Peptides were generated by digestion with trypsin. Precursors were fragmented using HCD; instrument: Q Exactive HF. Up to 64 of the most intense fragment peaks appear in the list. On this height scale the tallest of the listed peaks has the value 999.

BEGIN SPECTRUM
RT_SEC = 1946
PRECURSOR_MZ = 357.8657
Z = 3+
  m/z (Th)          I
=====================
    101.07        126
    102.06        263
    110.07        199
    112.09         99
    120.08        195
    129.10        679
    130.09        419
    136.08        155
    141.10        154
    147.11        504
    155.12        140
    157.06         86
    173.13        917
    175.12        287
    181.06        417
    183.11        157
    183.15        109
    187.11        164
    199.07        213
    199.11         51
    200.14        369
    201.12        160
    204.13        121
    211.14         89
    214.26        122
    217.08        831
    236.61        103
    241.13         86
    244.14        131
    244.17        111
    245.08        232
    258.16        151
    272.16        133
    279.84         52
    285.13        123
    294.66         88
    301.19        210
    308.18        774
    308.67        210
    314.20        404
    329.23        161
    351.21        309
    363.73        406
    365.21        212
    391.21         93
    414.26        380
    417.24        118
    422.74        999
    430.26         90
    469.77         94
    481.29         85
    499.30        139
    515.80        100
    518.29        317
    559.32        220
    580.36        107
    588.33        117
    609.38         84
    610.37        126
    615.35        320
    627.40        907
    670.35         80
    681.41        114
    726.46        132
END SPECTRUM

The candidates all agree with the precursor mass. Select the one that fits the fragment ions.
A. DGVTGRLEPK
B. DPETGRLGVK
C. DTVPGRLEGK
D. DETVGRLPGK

D = DETVGRLPGK. Counting the matched b and y ions gives 3 for A, 2 for B, 3 for C and 9 for D.

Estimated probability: 99%
Peak assignments: imm(E) 102.06, imm(R-17) 112.09, y1-18 129.10, y1-17 130.09, y1 147.11, y2-17 187.11, y2 204.13, a2 217.08, b2 245.08, y3 301.19, y6(2+) 314.20, y7(2+) 363.73, y8(2+) 414.26, y9-18(2+) 469.77, y6-17 610.37, y6 627.40, y7 726.46